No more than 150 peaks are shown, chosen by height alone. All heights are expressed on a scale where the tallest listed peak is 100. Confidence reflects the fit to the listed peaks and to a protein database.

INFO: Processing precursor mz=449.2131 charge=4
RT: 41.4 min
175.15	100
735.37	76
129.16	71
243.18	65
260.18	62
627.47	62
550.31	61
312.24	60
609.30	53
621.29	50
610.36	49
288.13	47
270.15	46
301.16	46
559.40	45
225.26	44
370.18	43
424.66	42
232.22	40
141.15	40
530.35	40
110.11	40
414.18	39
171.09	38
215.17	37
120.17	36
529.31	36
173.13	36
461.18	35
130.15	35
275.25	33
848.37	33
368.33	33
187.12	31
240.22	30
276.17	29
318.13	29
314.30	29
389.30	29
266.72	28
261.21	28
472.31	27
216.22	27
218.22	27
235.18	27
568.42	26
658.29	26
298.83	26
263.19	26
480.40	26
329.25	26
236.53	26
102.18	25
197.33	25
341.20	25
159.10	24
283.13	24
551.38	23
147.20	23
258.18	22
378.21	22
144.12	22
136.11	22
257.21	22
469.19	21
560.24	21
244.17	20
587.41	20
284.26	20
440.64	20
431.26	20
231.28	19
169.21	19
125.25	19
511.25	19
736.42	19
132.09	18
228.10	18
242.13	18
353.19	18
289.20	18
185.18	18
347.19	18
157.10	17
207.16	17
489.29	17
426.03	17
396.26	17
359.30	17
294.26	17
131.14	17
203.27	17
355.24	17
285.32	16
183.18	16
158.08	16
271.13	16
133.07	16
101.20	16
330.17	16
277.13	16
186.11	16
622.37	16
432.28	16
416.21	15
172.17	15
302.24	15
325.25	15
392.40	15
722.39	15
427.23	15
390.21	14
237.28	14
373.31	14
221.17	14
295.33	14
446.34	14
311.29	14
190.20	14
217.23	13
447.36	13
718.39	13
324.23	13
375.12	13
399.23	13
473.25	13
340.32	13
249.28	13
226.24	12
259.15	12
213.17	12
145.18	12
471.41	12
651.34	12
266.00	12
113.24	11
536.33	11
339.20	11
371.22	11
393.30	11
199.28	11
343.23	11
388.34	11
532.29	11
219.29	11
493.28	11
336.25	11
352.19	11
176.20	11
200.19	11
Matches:
- DGQC(cam)VVGTELNATHHR, probability 99%
Mods: carbamidomethylation on C4
Formula: C72H116N26O26S
Monoisotopic mass: 1792.8275 Da
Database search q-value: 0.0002
Neutral mass: 1792.823 Da
Order not fixed by the main ion series: D1-G2, G7-T8, T13-H14
Peak identities: y1 +R = 175.15; y2 +H = 312.24; y4 +TH = 550.31; y5 +A = 621.29; y6 +N = 735.37; y7 +L = 848.37; y8^2+ +E = 489.29; y10^2+ +GT = 568.42; b2 +DG = 173.13; b3 +Q = 301.16; b4 +C(cam) = 461.18; b10^2+ = 530.35; b11^2+ +N = 587.41; y3-18 = 431.26; b3-18 = 283.13; y4-18 or a5 = 532.29; H immonium = 110.11; y4 iso1 = 551.38; y5 iso1 = 622.37; y6 iso1 = 736.42

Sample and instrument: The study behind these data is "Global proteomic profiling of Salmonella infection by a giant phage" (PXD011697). Sample details: organism: Salmonella enterica serovar Typhimurium; material: cells; medium: M9CA medium with glucose. Protease for the digest: trypsin. Instrument for these spectra: Orbitrap Fusion Lumos. Low-resolution MS/MS; allow 0.5 m/z on fragment masses.